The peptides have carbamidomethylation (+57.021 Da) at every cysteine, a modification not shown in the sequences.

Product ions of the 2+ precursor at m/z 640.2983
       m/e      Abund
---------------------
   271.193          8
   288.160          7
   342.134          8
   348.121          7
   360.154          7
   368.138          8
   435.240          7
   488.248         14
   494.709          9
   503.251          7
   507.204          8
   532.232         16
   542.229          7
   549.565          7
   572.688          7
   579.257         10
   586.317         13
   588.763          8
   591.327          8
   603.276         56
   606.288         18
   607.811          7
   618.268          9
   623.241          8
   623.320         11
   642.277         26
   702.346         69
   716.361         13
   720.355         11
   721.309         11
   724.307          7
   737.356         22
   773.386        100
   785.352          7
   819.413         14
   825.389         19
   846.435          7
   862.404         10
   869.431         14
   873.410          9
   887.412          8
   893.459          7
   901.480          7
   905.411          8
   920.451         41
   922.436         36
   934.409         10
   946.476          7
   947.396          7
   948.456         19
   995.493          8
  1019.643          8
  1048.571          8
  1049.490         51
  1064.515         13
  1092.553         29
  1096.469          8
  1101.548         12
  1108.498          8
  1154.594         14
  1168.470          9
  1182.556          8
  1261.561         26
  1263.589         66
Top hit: TEEFAVDESPR
Chance of being right: 0.99
Formula: C54H82N14O22 | Calculated monoisotopic mass: 1278.5728 Da | Order taken from the database: T1-E2, E8-R11
Labelled peaks:
b3-H2O: 342.13
y4: 488.25
b4: 507.20
y5: 603.28
y6: 702.35
y7: 773.39
y8: 920.45
y9: 1049.49

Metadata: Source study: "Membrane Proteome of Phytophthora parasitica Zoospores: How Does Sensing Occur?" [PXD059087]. The sample comes from Phytophthora nicotianae. Flagella and cell bodies separated, membrane proteins enriched (Mem-PER kit), SDS-PAGE gel bands trypsin-digested, C18 desalted; nanoElute C18 Aurora column, timsTOF Pro, positive DDA-PASEF, PEAKS label-free quantification. Sample conditions: material: zoospore flagella membrane fraction; time: zoospore stage; medium: V8 liquid medium, then 2% water agar for 7 days, zoospores released in water; extract: membrane-enriched (Mem-PER), SDS-PAGE gel band in-gel tryptic digest. Cleaved with trypsin. Tandem mass spectra were obtained on timsTOF Pro.